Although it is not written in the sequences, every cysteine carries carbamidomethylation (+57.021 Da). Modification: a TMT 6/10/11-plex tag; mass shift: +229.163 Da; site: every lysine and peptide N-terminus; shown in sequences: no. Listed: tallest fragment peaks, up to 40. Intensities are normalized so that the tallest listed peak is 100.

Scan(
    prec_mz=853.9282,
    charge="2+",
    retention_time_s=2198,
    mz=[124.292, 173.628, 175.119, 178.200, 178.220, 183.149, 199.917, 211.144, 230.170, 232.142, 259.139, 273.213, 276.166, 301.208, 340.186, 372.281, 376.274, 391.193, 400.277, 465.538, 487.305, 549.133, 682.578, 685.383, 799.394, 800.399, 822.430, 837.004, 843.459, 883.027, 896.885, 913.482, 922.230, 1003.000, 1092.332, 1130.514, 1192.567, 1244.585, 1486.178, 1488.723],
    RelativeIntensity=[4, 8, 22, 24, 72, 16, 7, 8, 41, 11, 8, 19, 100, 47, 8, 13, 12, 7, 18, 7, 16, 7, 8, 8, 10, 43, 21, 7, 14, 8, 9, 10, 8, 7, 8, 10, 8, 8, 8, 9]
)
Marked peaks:
y1: 175.119
intact tag: 230.170
y2-NH3: 259.139
a1: 273.213
y2: 276.166
b1: 301.208
internal PIE: 340.186
a2: 372.281
y3: 391.193
b2: 400.277
b3: 487.305
b6-CH4SO: 800.399
y7: 843.459
b7-CH4SO: 913.482
Plausible peptides:
1. AVSM(+15.99)DDIPIEDTR	99%
Molecular formula: C68[13C]4H120N17[15N]O27S | Theoretical neutral mass: 1705.8396 Da | Mass error: +1.3 ppm | Intensity explained: 54% | Protein: CapZ-interacting protein (Rcsd1, Q3UZA1) | Species: Mus musculus

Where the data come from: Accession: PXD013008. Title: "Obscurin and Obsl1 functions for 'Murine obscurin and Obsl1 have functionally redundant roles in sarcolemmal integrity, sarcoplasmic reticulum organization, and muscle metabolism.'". The sample was sourced from Mus musculus. Sample conditions: run type: fraction series; material: tibialis anterior muscle. Digestion enzyme: trypsin. Fragmentation: HCD; instrument: LTQ Orbitrap Elite.